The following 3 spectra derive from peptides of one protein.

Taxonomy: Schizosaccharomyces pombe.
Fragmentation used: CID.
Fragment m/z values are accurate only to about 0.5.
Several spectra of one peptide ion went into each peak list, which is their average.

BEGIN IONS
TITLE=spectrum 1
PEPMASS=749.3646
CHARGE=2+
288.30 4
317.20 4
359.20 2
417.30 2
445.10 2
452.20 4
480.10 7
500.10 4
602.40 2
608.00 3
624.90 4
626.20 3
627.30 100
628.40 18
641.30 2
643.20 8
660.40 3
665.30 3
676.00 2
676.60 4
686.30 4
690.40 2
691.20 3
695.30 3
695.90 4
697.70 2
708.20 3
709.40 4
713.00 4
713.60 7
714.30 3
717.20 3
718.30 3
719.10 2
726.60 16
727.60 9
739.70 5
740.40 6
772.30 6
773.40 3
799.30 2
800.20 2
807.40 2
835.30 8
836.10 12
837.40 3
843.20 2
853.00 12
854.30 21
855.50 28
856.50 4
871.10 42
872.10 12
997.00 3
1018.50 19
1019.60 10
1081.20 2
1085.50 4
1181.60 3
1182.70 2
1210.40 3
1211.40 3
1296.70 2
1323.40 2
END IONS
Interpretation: SNDYYEVPIELR (near certain, 99%)
Peak annotations:
288.30	y2
417.30	y3
627.30	y5
726.60	y6
855.50	y7
1018.50	y8
1181.60	y9
1296.70	y10
317.20	b3
480.10	b4
643.20	b5
772.30	b6
871.10	b7
1210.40	b10
709.40	y6-NH3
837.40	y7-H2O
626.20	b5-NH3
854.30	b7-NH3
452.20	a4
628.40	y5 M+1
727.60	y6 M+1
773.40	b6 M+1
856.50	y7 M+1
872.10	b7 M+1
1019.60	y8 M+1
1182.70	y9 M+1

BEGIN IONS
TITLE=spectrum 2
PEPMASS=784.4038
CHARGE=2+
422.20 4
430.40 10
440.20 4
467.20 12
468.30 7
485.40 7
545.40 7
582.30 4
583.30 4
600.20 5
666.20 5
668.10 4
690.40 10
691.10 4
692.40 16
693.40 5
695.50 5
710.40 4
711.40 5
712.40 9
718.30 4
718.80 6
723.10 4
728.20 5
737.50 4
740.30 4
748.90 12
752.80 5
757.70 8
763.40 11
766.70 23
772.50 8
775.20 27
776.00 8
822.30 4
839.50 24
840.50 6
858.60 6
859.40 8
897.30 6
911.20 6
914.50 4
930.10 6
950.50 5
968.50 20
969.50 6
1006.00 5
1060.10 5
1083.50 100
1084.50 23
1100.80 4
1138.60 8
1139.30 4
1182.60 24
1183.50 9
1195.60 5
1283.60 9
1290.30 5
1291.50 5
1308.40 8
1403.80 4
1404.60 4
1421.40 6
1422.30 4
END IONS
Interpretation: LGNTVDEFFDGILK (near certain, 99%)
Peak annotations:
430.40	y4
545.40	y5
692.40	y6
839.50	y7
968.50	y8
1083.50	y9
1182.60	y10
1283.60	y11
485.40	b5
600.20	b6
1138.60	b10
1195.60	b11
950.50	y8-H2O
690.40	y12-H2O(2+)
467.20	b5-H2O
582.30	b6-H2O
583.30	b6-NH3
711.40	b7-H2O
712.40	b7-NH3
859.40	b8-NH3
1403.80	b13-H2O
775.20	p-H2O(2+)
693.40	y6 M+1
840.50	y7 M+1
969.50	y8 M+1
1084.50	y9 M+1
1183.50	y10 M+1

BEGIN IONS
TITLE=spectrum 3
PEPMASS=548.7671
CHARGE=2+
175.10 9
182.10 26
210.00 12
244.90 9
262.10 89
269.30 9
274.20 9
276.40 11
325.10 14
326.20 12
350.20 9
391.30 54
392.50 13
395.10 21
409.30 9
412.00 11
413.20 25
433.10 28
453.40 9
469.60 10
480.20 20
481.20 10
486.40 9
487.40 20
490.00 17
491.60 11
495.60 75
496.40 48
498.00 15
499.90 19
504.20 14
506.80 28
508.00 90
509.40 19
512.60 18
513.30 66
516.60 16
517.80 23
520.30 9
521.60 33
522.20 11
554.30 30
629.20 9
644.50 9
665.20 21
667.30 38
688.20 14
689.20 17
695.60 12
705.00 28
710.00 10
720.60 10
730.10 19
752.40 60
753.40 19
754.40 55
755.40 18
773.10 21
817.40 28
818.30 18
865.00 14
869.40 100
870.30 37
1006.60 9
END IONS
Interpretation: QVDSIYESR (near certain, 99%)
Peak annotations:
175.10	y1
262.10	y2
391.30	y3
554.30	y4
667.30	y5
754.40	y6
869.40	y7
413.20	b4-NH3
817.40	b7-H2O
755.40	y6 M+1
818.30	b7-H2O M+1
870.30	y7 M+1

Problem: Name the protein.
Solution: Alpha-mannosidase (ams1, Q9UT61).

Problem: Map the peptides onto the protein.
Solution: QVDSIYESR (15-23), LGNTVDEFFDGILK (524-537), SNDYYEVPIELR (1055-1066).

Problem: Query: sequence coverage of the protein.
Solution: Out of 1077 residues, 35; that is 3%.